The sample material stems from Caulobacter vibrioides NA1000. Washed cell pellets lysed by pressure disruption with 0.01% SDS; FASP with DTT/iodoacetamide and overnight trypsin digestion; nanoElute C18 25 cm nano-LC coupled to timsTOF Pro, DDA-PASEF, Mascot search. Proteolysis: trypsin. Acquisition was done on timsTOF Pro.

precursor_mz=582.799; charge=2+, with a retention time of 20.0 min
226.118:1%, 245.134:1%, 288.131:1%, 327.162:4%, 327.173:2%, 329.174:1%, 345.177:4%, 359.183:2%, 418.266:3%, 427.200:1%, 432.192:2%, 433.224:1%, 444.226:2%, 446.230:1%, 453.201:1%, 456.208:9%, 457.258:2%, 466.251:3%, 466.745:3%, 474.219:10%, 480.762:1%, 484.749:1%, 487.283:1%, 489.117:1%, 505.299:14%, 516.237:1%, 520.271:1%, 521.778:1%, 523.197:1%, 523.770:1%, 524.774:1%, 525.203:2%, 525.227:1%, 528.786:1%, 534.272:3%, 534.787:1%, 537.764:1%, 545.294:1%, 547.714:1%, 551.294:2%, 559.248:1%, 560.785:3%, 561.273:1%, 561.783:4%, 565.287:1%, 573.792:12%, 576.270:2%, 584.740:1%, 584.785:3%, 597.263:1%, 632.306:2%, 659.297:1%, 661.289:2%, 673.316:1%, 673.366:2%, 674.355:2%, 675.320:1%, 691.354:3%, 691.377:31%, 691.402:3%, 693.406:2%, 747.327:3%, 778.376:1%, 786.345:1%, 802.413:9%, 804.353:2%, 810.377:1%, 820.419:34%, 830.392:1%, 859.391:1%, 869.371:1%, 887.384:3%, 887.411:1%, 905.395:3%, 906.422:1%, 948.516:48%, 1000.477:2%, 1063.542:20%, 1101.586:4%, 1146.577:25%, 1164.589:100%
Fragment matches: 418.266 [y4+] | 505.299 [y5+] | 691.377 [y6+] | 820.419 [y7+] | 948.516 [y8+] | 1063.542 [y9+] | 345.177 [b3+] | 474.219 [b4+] | 747.327 [b6+] | 804.353 [b7+] | 905.395 [b8+] | 453.201 [b8++] | 487.283 [y5-H2O+] | 673.366 [y6-H2O+] | 674.355 [y6-NH3+] | 802.413 [y7-H2O+] | 466.251 [y8-NH3++] | 327.162 [b3-H2O+] | 456.208 [b4-H2O+] | 786.345 [b7-H2O+] | 887.384 [b8-H2O+] | 1000.477 [b9-H2O+] | 573.792 [precursor-H2O++] | 1164.589 [precursor+] | 444.226 [internal KEW] | 559.248 [internal DKEW]
Top hit: TDKEWSGTIK
Estimated confidence: 0.99
Molecular formula: C51H81N13O18
Calculated monoisotopic mass: 1163.5823 Da
Share of listed intensity explained: 75%
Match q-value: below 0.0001
Source protein: TonB-dependent receptor (CCNA_03444, A0A0H3CDA5)
Observed mass: 1163.583 Da